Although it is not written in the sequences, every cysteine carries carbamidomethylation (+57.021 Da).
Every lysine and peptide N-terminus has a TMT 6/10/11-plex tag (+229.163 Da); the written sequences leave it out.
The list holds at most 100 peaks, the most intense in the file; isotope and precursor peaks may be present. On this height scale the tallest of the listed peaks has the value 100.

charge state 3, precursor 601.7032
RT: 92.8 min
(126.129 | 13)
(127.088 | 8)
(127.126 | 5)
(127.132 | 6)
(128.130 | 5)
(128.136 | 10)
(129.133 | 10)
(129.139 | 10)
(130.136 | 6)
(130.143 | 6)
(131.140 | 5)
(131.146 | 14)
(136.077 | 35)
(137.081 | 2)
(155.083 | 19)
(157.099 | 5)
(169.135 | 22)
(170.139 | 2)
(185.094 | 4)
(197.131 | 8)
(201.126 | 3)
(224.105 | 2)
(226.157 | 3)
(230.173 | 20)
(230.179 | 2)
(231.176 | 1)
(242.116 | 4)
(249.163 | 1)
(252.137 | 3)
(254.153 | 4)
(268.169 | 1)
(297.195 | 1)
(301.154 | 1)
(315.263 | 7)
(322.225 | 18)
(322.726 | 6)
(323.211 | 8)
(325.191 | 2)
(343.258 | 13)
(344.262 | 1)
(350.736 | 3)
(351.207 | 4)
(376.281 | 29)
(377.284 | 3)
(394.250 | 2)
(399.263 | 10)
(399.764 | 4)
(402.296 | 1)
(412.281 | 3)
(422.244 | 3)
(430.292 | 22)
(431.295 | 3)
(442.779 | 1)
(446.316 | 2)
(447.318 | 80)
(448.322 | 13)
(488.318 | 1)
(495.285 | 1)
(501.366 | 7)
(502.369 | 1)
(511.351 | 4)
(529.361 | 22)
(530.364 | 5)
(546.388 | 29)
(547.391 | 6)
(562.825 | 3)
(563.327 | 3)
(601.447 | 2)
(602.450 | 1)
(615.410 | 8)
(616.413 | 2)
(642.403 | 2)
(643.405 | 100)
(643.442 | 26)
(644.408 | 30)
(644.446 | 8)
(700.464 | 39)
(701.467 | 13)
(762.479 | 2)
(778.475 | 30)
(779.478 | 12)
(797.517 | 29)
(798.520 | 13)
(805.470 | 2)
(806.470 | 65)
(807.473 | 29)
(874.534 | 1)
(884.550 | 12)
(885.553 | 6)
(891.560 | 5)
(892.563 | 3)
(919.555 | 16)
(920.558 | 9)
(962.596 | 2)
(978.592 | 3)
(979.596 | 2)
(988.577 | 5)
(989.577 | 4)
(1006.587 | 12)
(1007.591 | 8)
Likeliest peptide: ISVNYISPGPVAK
P(correct): 0.99
Chemical formula: C78[13C]8H141N17[15N]2O22
Theoretical neutral mass: 1802.0708 Da
Intensity explained: 96%
Backbone bonds with an ion: 12 of 12
Precursor neutral mass: 1802.088 Da
Annotation: y1 376.281 | y2 447.318 | y3 546.388 | y4 643.442 | y4^2 322.225 | y5 700.464 | y5^2 350.736 | y6 797.517 | y6^2 399.263 | y7 884.550 | y7^2 442.779 | b1 343.258 | b2 430.292 | b3 529.361 | b4 643.405 | b5 806.470 | b6 919.555 | b7 1006.587 | b2-H2O 412.281 | b3-H2O 511.351 | b7-H2O 988.577 | a1 315.263 | a2 402.296 | a3 501.366 | a4 615.410 | a5 778.475 | a6 891.560 | a7 978.592 | int(PG-CO) 127.088 | int(PG) 155.083 | int(SP-CO) 157.099 | int(PV-CO) 169.135 | int(SP) 185.094 | int(PV) 197.131 | int(IS) 201.126 | int(SPG-H2O) 224.105 | int(SPG) 242.116 | int(PGP) 252.137 | int(GPV) 254.153 | int(PVA) 268.169 | int(SVN) 301.154 | int(GPVA) 325.191 | int(PGPV) 351.207 | int(PGPVA) 422.244 | imm Y 136.077 | tag ion 230.173 | reporter ion 126.129 | reporter ion 127.126 | reporter ion 127.132 | reporter ion 128.130 | reporter ion 128.136 | reporter ion 129.133 | reporter ion 129.139 | reporter ion 130.136 | reporter ion 130.143 | reporter ion 131.140 | reporter ion 131.146 | imm Y 13C 137.081 | int(PV-CO) 13C 170.139 | tag ion 13C 231.176 | y4^2 13C 322.726 | b1 13C 344.262 | y1 13C 377.284 | y6^2 13C 399.764 | b2 13C 431.295 | y2 13C 448.322 | a3 13C 502.369 | b3 13C 530.364 | y3 13C 547.391 | a4 13C 616.413 | b4 13C 644.408 | y4 13C 644.446 | y5 13C 701.467 | a5 13C 779.478 | y6 13C 798.520 | b5 13C 807.473 | y7 13C 885.553 | a6 13C 892.563 | b6 13C 920.558 | a7 13C 979.596 | b7-H2O 13C 989.577 | b7 13C 1007.591

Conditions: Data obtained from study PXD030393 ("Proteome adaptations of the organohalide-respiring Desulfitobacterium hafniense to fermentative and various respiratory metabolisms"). Organism(s): Desulfitobacterium hafniense DCB-2. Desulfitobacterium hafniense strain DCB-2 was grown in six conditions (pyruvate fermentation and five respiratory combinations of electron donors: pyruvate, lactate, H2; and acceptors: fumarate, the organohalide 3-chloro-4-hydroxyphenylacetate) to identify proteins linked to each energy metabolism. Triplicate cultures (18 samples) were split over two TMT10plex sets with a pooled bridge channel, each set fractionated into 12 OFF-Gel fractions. Recorded for this sample: strain: DCB-2; material: cells; extract: OFF-Gel peptide fraction; fraction: 12. Digest: trypsin. Run on Orbitrap Fusion Lumos, fragmented with HCD.